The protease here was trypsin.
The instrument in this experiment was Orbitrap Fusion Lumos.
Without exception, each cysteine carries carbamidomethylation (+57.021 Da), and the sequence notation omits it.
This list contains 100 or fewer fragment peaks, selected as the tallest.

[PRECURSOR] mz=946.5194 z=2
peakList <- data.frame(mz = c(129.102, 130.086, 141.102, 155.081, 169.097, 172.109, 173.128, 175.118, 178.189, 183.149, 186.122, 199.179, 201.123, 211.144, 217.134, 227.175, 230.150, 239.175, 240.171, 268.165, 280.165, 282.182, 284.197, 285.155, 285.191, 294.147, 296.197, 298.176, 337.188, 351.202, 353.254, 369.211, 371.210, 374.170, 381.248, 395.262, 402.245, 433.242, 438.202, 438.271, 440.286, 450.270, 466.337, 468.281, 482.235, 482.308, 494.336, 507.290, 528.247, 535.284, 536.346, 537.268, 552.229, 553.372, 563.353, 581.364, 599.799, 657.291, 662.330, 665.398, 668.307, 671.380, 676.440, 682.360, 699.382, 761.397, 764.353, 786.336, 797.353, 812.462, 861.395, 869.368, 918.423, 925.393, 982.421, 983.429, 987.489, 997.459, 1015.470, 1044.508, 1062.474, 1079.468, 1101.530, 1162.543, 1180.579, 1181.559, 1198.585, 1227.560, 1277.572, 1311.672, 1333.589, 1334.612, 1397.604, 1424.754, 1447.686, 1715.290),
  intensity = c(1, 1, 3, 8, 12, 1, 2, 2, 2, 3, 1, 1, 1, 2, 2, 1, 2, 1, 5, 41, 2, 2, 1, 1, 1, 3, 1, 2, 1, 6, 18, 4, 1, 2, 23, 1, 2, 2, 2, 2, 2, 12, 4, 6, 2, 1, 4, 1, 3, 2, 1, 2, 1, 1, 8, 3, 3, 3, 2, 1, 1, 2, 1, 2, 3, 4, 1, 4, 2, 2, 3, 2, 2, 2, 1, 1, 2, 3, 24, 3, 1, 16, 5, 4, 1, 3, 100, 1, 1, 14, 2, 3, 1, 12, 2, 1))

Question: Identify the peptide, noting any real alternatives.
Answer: SLPAVLLPGGPEVMELNR
Estimated probability: 0.99
Other possibilities: none close

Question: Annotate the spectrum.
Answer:
| m/z | ion |
|---|---|
| 175.118 | y1 |
| 402.245 | y3 |
| 662.330 | y5 |
| 761.397 | y6 |
| 987.489 | y8 |
| 1044.508 | y9 |
| 1101.530 | y10 |
| 1198.585 | y11 |
| 599.799 | y11 2+ |
| 1311.672 | y12 |
| 1424.754 | y13 |
| 201.123 | b2 |
| 298.176 | b3 |
| 369.211 | b4 |
| 468.281 | b5 |
| 581.364 | b6 |
| 1180.579 | y11-H2O |
| 1181.559 | y11-NH3 |
| 280.165 | b3-H2O |
| 351.202 | b4-H2O |
| 450.270 | b5-H2O |
| 563.353 | b6-H2O |
| 676.440 | b7-H2O |
| 173.128 | a2 |
| 440.286 | a5 |
| 553.372 | a6 |
| 141.102 | internal-PA-CO |
| 155.081 | internal-PG |
| 169.097 | internal-PA |
| 199.179 | internal-LL-CO |
| 227.175 | internal-LL |
| 282.182 | internal-LPA |
| 284.197 | internal-AVL |
| 537.268 | internal-PGGPEV |
Looks chimeric with: LPGLLGNFPGPFEEEM[Oxidation]K, 2+, precursor 945.97. Ions: b2 211.144, b3 268.165, y2 294.147, b4 381.248, b5 494.336, y4 552.229, b7 665.398, b8 812.462, y7 925.393, y8 982.421, y9 1079.468, y12 1397.604